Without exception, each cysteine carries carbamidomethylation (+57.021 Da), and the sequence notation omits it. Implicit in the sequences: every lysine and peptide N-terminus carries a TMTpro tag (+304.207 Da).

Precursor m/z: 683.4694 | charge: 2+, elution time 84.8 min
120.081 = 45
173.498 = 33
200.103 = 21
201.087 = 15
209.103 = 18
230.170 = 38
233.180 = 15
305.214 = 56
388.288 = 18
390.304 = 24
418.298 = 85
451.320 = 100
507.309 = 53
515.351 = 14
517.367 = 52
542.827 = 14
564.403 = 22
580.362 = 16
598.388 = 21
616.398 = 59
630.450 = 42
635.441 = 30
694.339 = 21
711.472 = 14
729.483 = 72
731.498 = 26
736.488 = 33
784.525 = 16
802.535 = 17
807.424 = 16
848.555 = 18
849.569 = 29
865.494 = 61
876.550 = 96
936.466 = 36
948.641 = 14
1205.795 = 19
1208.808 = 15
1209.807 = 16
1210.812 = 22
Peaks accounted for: 451.320 (y1 +K), 564.403 (y2 +L), 635.441 (y3 +A), 736.488 (y4 +T), 849.569 (y5 +I), 948.641 (y6 +V), 418.298 (b1 +L), 517.367 (b2 +V), 630.450 (b3 +I), 731.498 (b4 +T), 802.535 (b5 +A), 784.525 (b5-H2O), 390.304 (a1), 305.214 (whole tag)
Candidates:
- LVITALK [high, 99%]
Modifications: only the fixed ones
Formula: C52[13C]14H118N10[15N]4O15
Calculated mass: 1364.9252 Da
Matched intensity: 41%
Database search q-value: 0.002

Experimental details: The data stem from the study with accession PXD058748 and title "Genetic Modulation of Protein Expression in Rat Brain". The sample was prepared from Rattus norvegicus. Conditions of this sample: material: whole brain. The proteins underwent trypsin digestion. The peptide ions were fragmented by HCD; the mass spectrometer was Orbitrap Fusion.